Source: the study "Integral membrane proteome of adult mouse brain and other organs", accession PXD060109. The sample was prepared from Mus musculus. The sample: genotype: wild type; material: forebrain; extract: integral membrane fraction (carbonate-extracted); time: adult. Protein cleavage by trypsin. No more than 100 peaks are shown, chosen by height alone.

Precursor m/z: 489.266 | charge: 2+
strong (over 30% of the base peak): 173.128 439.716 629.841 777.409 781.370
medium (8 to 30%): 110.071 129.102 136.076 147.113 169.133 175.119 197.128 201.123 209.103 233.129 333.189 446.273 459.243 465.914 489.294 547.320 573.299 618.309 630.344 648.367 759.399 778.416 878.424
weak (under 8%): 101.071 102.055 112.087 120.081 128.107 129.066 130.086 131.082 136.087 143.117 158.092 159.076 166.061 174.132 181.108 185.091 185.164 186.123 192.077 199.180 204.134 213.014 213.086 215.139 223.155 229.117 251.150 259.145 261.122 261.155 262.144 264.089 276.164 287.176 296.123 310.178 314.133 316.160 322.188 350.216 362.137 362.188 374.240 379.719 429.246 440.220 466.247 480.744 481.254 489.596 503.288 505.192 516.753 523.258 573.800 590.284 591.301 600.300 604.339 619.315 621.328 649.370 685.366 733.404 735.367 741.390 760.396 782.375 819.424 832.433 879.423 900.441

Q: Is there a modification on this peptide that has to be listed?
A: No, nothing to report.

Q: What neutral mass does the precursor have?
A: 976.517 Da, where the mass equals 2 times (m/z − 1.00728).

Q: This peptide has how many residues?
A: 9 residues long.

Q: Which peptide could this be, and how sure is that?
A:
* SIETTLGTR, probability 99%

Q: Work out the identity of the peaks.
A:
* 175.119 = y1 +R
* 276.164 = y2 +T
* 333.189 = y3 +G
* 446.273 = y4 +L
* 547.320 = y5 +T
* 648.367 = y6 +T
* 777.409 = y7 +E
* 201.123 = b2 +SI
* 158.092 = y1-NH3
* 316.160 = y3-NH3
* 429.246 = y4-NH3
* 759.399 = y7-H2O
* 173.128 = a2
* 102.055 = immonium E
* 112.087 = immonium R-NH3
* 174.132 = a2 M+1
* 649.370 = y6 M+1
* 760.396 = y7-H2O M+1
* 778.416 = y7 M+1